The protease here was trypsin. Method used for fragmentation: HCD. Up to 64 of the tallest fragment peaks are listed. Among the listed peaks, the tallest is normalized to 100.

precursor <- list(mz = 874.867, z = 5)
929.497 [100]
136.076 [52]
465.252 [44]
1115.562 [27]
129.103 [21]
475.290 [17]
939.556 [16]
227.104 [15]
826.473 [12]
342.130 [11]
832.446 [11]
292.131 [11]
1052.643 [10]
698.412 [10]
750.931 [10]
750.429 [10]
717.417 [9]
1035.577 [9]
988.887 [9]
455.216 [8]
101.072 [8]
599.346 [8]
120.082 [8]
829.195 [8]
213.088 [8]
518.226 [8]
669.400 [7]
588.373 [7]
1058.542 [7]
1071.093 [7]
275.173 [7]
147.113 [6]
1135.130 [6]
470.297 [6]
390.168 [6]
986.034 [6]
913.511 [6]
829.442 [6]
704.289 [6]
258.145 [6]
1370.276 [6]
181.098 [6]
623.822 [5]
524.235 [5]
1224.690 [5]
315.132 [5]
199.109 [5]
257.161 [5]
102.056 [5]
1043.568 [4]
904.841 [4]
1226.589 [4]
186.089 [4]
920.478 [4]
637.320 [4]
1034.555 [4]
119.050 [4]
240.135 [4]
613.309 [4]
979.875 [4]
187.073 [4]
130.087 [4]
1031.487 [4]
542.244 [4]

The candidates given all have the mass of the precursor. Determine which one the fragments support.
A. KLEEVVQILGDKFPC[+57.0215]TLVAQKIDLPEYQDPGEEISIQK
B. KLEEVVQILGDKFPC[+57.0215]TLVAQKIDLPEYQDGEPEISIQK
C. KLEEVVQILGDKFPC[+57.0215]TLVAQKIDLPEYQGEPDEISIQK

Answer: C

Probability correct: 99%
Identified fragments:
101.072,imm Q
102.056,imm E
120.082,imm F
129.103,y1-H2O
130.087,y1-NH3
136.076,imm Y
147.113,y1
186.089,internal QG
187.073,internal GE
199.109,internal PE-CO
213.088,internal PD
227.104,internal PE
257.161,y2-H2O
258.145,y2-NH3
275.173,y2
292.131,internal YQ
315.132,internal QGE
342.130,internal EPD
390.168,internal PEY
455.216,internal DLPE
465.252,y8++
470.297,internal KIDL
475.290,y4
518.226,internal PEYQ
588.373,y5
599.346,b5
613.309,y11-H2O++
698.412,b6
704.289,internal PEYQGE
717.417,y6
750.429,b13++
750.931,b13++ iso1
826.473,b7
832.446,y7
913.511,b24+++
929.497,y8
939.556,b8
986.034,b17++
988.887,b26+++
1035.577,b18++
1052.643,b9
1058.542,y9
1071.093,b19++
1115.562,y10
1135.130,b20++
1224.690,b11
1226.589,y11-NH3